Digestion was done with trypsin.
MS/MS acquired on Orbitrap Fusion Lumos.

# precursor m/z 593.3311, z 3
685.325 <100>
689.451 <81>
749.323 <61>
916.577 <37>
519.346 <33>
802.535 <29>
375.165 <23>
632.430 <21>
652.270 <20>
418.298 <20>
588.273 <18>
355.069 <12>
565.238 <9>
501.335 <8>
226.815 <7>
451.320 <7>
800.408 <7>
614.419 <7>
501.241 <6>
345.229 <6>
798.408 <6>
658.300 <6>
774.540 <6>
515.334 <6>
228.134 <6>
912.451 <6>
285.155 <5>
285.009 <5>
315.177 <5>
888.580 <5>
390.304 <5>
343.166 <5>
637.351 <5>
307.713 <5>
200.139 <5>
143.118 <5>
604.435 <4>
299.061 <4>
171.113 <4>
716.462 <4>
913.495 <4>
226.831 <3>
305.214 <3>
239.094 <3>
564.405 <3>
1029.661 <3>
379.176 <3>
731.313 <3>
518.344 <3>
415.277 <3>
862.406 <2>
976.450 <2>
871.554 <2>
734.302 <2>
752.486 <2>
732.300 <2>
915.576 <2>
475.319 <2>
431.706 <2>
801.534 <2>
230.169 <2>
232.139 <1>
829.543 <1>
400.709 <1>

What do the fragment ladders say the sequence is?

Taking the precursor at m/z 593.3311 with its charge of 3+, we get a neutral mass of 1776.971 Da.

y ladder from the C-terminus, baseline water + proton = 19.018:
y2 232.139: +213.121 = possibly G + R, or N + V (order not shown)
y3 379.176: +147.037 = M(+15.99)
y? 565.238: +186.062 = possibly W, or A + D, or E + G (order not shown)
y? 652.270: +87.032 = S
y? 749.323: +97.053 = P
y? 862.406: +113.083 = L/I
y? 976.450: +114.044 = N
Going from the last y ion to the whole peptide (MH+): 801.53 = an unassigned stretch

The b-ion series, read from the N-terminus, with a start of 1.007 (one proton):
b1 418.298: +417.291 = L/I with the terminal +304.21
b2 519.346: +101.048 = T
b3 632.430: +113.084 = L/I
b4 689.451: +57.021 = G
b5 802.535: +113.084 = L/I
b6 916.577: +114.042 = N
b7 1029.661: +113.084 = L/I

These singly charged ions give only part of the sequence: [TMTpro]-LTLGLNLPS[186.062]M[Oxidation][213.121]. Leu and Ile weigh the same, so both are written L.

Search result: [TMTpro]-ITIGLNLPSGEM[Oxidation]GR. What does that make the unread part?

186.062 Da is GE, whose residues add up to 186.064.
213.121 Da is GR, whose residues add up to 213.123.
Peptide mass: 1776.973 Da (calculated).

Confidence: 99%
Assignments: 143.118 is int IG-CO; 171.113 is int IG; 200.139 is int LN-CO; 228.134 is int LN; 232.139 is y2; 285.155 is int GLN; 305.214 is tag ion; 315.177 is y3-CH4SO; 343.166 is y7-CH4SO++; 375.165 is y7++; 379.176 is y3; 390.304 is a1; 418.298 is b1; 431.706 is y8++; 501.241 is y5-CH4SO; 501.335 is b2-H2O; 519.346 is b2; 565.238 is y5; 588.273 is y6-CH4SO; 604.435 is a3; 614.419 is b3-H2O; 632.430 is b3; 652.270 is y6; 685.325 is y7-CH4SO; 689.451 is b4; 731.313 is y7-H2O; 732.300 is y7-NH3; 749.323 is y7; 774.540 is a5; 798.408 is y8-CH4SO; 802.535 is b5; 862.406 is y8; 888.580 is a6; 912.451 is y9-CH4SO; 916.577 is b6; 976.450 is y9; 1029.661 is b7